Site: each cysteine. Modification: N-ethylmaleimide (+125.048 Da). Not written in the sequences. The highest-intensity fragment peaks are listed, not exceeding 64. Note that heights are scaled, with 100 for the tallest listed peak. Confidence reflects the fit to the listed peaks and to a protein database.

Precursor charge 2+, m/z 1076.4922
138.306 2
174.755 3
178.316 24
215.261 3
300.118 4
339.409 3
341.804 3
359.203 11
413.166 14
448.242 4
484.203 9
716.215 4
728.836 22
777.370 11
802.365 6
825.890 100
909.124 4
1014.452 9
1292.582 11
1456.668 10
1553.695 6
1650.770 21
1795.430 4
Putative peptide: [+42.0106]-ASETAPPPPFTPDSPSGDPSR
Posterior probability: 90%
Mods: acetylation on the N-terminus
Theoretical neutral mass: 2150.9756 Da
Error: -2.7 ppm
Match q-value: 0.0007
Stretches of unproven order: A1-A5, P8-T11, P12-D13, S14-D18, P19-R21
Ions assigned: y3 359.203, y8 802.365, y10 1014.452, y14 1456.668, y14^2 728.836, y15^2 777.370, y16 1650.770, y16^2 825.890, b4-18 413.166, b5-18 484.203, int(PDS) 300.118

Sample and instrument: Organisms in this study: Yarrowia lipolytica and Rhodotorula toruloides. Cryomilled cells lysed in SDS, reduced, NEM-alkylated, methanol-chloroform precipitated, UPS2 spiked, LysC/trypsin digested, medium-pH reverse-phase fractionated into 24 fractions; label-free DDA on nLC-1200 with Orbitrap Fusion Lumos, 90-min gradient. The sample: strain: IFO0880; material: cells; method: label-free data-dependent acquisition, Orbitrap Fusion Lumos. Enzyme used for proteolysis: trypsin. Peptides were fragmented with HCD.